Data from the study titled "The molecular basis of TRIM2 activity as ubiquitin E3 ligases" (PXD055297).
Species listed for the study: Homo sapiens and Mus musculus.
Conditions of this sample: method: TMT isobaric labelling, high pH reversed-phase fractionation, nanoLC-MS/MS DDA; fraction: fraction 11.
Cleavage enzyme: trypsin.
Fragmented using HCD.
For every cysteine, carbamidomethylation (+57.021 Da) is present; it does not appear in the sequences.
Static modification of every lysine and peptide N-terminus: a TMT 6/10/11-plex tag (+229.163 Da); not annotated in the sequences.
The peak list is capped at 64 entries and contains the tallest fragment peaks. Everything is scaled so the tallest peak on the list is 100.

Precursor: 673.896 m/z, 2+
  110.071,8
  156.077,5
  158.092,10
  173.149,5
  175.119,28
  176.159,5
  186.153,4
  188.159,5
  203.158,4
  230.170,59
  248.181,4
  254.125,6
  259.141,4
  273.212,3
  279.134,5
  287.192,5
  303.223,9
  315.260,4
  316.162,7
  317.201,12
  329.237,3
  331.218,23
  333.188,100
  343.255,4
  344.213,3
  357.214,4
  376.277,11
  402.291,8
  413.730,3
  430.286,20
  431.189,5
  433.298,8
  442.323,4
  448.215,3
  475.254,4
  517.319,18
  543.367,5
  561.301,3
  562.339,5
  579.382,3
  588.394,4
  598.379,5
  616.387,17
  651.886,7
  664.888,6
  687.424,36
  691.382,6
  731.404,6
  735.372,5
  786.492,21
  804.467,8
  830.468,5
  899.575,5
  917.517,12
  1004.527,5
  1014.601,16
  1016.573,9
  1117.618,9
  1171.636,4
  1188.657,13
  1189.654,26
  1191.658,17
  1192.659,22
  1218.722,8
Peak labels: 158.092 y1-NH3 | 175.119 y1 | 230.170 tag ion | 259.141 y2-NH3 | 303.223 a1 | 316.162 y3-NH3 | 331.218 b1 | 333.188 y3 | 357.214 internal VSVA | 402.291 a2 | 430.286 b2 | 431.189 y4-NH3 | 448.215 y4 | 517.319 b3 | 561.301 y5 | 588.394 a4 | 598.379 b4-H2O | 616.387 b4 | 664.888 parent-H2O++ | 687.424 b5 | 731.404 y7 | 786.492 b6 | 830.468 y8 | 899.575 b7 | 1014.601 b8 | 1016.573 y10
Candidate sequences:
1. TVSVAVIDGTR	0.99
Modified residues: only the fixed ones | Molecular formula: C55[13C]4H104N15[15N]O19 | Calculated mass: 1345.7768 Da | Share of listed intensity explained: 61% | Cleavages seen: 9 of 10 | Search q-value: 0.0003 | Taxon: Mus musculus | Specificity: one end was not made by the enzyme | Stretches of unproven order: G9-T10